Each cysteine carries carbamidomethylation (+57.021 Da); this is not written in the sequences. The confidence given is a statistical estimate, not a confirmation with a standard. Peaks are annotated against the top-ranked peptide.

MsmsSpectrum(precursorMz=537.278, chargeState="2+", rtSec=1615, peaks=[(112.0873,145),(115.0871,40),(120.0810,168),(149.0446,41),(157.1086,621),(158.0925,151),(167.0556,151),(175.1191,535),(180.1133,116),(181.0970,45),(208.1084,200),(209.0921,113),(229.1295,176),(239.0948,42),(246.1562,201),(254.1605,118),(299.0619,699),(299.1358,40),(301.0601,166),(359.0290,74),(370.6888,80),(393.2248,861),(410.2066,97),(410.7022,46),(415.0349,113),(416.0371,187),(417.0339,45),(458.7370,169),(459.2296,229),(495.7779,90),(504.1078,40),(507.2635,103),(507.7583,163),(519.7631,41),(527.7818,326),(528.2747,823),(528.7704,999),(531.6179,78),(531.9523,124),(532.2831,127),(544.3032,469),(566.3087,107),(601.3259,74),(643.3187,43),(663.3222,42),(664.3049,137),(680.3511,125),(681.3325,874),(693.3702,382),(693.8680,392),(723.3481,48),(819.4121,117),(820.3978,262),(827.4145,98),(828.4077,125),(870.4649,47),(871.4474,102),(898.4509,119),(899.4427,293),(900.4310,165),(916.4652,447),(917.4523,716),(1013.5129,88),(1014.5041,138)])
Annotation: R-NH3 immonium 112.0873, F immonium 120.0810, y1-H2O 157.1086, y1-NH3 158.0925, y1 175.1191, y2-NH3 229.1295, y2 246.1562, b2 254.1605, y3 393.2248, int(PPSQ) 410.2066, y7²⁺ 410.7022, y8²⁺ 459.2296, precursor-H2O²⁺ 528.2747, precursor-NH3²⁺ 528.7704, b5 566.3087, b6-H2O 663.3222, b6-NH3 664.3049, b6 681.3325, y6 723.3481, y7 820.3978, b7 828.4077, a8 871.4474, b8 899.4427, y8-NH3 900.4310, y8 917.4523
ID: RPPSQN[+0.9840]FAR
Posterior probability: 0.98
Calculated mass: 1072.5414 Da | Explained intensity: 57% | Protein: EF-hand calcium-binding domain-containing protein 4A (CRACR2B, Q8N4Y2) | Residues: 227-235 | Taxon: Homo sapiens | Precursor neutral mass: 1072.541 Da | Order not shown by the fragments: S4-Q5

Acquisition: Sample from Homo sapiens. The proteins had been digested by trypsin. For these spectra the fragmentation method was HCD.